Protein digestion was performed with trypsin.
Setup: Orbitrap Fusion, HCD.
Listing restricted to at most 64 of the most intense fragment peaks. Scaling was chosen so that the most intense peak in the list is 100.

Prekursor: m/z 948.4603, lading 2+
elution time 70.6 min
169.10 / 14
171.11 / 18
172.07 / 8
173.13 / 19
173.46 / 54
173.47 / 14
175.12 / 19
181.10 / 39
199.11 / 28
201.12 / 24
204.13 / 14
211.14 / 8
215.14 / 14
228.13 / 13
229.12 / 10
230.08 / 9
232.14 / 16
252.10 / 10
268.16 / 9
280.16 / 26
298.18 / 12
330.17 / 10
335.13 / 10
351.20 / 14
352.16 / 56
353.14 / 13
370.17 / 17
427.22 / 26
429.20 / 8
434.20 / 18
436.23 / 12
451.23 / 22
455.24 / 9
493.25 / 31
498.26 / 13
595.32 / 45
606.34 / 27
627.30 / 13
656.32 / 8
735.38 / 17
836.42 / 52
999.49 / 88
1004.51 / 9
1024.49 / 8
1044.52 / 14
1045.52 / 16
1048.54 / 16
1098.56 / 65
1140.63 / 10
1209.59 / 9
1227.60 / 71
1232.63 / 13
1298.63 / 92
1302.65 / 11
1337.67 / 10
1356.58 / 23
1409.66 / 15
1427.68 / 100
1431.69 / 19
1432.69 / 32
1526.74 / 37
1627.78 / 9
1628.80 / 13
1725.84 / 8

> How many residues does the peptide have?
Peptide length = 18 residues.

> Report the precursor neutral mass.
First m/z − 1.00728, then × 2: 1894.906 Da.

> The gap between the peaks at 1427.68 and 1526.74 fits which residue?
Spacing 99.06 -> valine (V), residue mass 99.07.

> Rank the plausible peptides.
GNPTVEAEVYTELGGFGR
Conf.: 99%

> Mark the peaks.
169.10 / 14 none
171.11 / 18 internal-LG
172.07 / 8 b2
173.13 / 19 internal-TV-CO
173.46 / 54 none
173.47 / 14 none
175.12 / 19 y1
181.10 / 39 internal-PT-H2O
199.11 / 28 internal-PT
201.12 / 24 internal-TV
204.13 / 14 none
211.14 / 8 none
215.14 / 14 none
228.13 / 13 internal-LGG
229.12 / 10 internal-VE
230.08 / 9 none
232.14 / 16 y2
252.10 / 10 b3-NH3
268.16 / 9 none
280.16 / 26 internal-PTV-H2O
298.18 / 12 internal-PTV
330.17 / 10 internal-TVE
335.13 / 10 none
351.20 / 14 none
352.16 / 56 b4-H2O
353.14 / 13 b4-NH3
370.17 / 17 b4
427.22 / 26 internal-PTVE
429.20 / 8 internal-VEAE
434.20 / 18 none
436.23 / 12 y4
451.23 / 22 b5-H2O
455.24 / 9 none
493.25 / 31 y5
498.26 / 13 internal-PTVEA
595.32 / 45 none
606.34 / 27 y6
627.30 / 13 internal-PTVEAE
656.32 / 8 none
735.38 / 17 y7
836.42 / 52 y8
999.49 / 88 y9
1004.51 / 9 none
1024.49 / 8 none
1044.52 / 14 none
1045.52 / 16 none
1048.54 / 16 none
1098.56 / 65 y10
1140.63 / 10 none
1209.59 / 9 y11-H2O
1227.60 / 71 y11
1232.63 / 13 none
1298.63 / 92 y12
1302.65 / 11 none
1337.67 / 10 none
1356.58 / 23 none
1409.66 / 15 y13-H2O
1427.68 / 100 y13
1431.69 / 19 none
1432.69 / 32 none
1526.74 / 37 y14
1627.78 / 9 y15
1628.80 / 13 y15 isotope
1725.84 / 8 none

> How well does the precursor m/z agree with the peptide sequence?
Calc. m/z 948.4603, error 0.0 ppm.

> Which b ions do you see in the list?
b2 and b4.